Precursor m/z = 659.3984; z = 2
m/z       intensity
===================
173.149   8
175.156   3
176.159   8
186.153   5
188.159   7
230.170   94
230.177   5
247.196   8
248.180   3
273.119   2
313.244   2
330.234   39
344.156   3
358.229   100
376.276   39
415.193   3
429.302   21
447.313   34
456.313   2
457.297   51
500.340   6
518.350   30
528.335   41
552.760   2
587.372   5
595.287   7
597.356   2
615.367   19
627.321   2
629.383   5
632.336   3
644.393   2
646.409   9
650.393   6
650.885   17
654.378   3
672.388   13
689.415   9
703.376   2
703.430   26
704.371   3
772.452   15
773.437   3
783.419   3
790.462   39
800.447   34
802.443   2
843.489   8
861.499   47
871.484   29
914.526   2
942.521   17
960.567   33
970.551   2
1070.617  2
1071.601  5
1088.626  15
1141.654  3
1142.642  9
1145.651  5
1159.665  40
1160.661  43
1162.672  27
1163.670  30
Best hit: [+229.1629]-QVASGQAAK[+229.1629]
Assignment confidence: 99%
Modifications: a TMT 6/10/11-plex tag on the N-terminus and a TMT 6/10/11-plex tag on K9
Chemical formula: C51[13C]8H102N14[15N]2O17
Monoisotopic mass: 1316.7818 Da
Bond coverage: 8 of 8
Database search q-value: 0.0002
Taxon: Rattus norvegicus
Order not fixed by the main ion series: none
Explained peaks: 358.23 b1, 230.17 whole tag, 457.30 b2, 861.50 y7, 528.34 b3, 376.28 y1, 330.23 a1, 790.46 y6, 800.45 b6, 447.31 y2, 960.57 y8, 518.35 y3, 871.48 b7, 703.43 y5, 429.30 a2, 615.37 b4, 650.89 parent-NH3++, 942.52 b8, 772.45 y6-H2O, 672.39 b5, 646.41 y4, 843.49 y7-H2O, 650.39 parent-H2O++, 500.34 a3, 587.37 a4, 629.38 y4-NH3, 344.16 int ASGQ, 654.38 b5-H2O, 773.44 y6-NH3, 783.42 b6-NH3, 597.36 b4-H2O, 644.39 a5, 273.12 int SGQ, 914.53 a8

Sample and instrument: The sample was prepared from Rattus norvegicus. Sample conditions: material: whole brain. Digestion protease: trypsin. Fragmentation was carried out by HCD, with Orbitrap Fusion as the instrument.